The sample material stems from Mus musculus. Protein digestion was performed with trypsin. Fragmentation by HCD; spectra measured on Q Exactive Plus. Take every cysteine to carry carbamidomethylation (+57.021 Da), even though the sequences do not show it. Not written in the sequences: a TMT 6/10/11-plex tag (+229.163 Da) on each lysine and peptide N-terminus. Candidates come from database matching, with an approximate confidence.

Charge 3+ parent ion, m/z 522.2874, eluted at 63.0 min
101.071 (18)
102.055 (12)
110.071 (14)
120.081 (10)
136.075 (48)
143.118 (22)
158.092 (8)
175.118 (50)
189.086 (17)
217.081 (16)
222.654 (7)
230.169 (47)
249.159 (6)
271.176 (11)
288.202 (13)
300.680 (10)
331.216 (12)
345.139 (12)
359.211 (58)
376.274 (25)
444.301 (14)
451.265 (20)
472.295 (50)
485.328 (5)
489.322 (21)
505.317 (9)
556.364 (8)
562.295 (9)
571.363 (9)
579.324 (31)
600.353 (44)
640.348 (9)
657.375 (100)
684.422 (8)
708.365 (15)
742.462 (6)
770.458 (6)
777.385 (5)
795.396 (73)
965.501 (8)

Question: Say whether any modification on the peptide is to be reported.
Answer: Negative.

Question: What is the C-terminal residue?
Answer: Residue: arginine (R).

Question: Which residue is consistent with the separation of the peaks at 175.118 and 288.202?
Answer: The interval measures 113.084 and matches leucine or isoleucine (L/I), residue mass 113.084.

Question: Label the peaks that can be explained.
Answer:
657.38,b4
795.40,y6
359.21,b1
175.12,y1
472.30,b2
136.08,imm Y
230.17,tag ion
600.35,b3
579.32,y4
451.27,y3
101.07,imm Q
189.09,internal SE-CO
217.08,internal SE
708.37,y5
444.30,a2
288.20,y2
102.06,imm E
345.14,internal SEQ
331.22,a1
271.18,y2-NH3
562.30,y4-NH3
640.35,b4-NH3
158.09,y1-NH3
965.50,y8
770.46,b5
742.46,a5
777.39,y6-H2O

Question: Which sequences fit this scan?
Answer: {"EIQGISEQYLR": 0.99}

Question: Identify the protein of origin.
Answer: 5'-3' exoribonuclease 1 (Xrn1, P97789), residues 773 to 783.

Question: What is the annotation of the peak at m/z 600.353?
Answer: m/z 600.353 represents b3, namely the first 3 residues (EIQ), charge 1+.

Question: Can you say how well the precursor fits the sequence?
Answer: The calculated m/z equals 522.2893; accordingly, the error equals -3.6 ppm.